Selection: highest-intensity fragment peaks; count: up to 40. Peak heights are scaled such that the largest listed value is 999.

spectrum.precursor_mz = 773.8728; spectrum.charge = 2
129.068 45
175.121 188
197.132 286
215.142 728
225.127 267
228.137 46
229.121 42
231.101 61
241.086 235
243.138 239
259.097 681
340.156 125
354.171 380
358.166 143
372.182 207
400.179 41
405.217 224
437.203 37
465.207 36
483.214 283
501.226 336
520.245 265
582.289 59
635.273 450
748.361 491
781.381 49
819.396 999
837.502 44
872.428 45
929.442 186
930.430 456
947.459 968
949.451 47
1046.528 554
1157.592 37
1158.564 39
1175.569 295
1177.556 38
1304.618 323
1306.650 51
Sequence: EIEEVQALDDTER
Chance of being right: 99%
Competing matches: none in contention
Modifications: none
Molecular formula: C63H103N17O28
Calculated monoisotopic mass: 1545.7158 Da
Error: +9.8 ppm
Matched intensity: 93%
Protein: Deoxyuridine 5'-triphosphate nucleotidohydrolase, mitochondrial (DUT, P33316)
Position in protein: 229-241
Protein's organism: Homo sapiens
Labelled peaks: 175.121: y(1); 405.217: y(3); 520.245: y(4); 635.273: y(5); 748.361: y(6); 819.396: y(7); 947.459: y(8); 1046.528: y(9); 1175.569: y(10); 1304.618: y(11); 243.138: b(2); 372.182: b(3); 501.226: b(4); 929.442: y(8)-18; 930.430: y(8)-17; 225.127: b(2)-18; 354.171: b(3)-18; 483.214: b(4)-18; 582.289: b(5)-18; 781.381: b(7)-18; 215.142: a(2); 228.137: VQ internal; 229.121: EV internal; 231.101: TE internal; 241.086: EE-18 internal; 259.097: EE internal; 340.156: EEV-18 internal; 358.166: EEV internal

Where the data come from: Taxonomy: Homo sapiens. Fragmentation = HCD.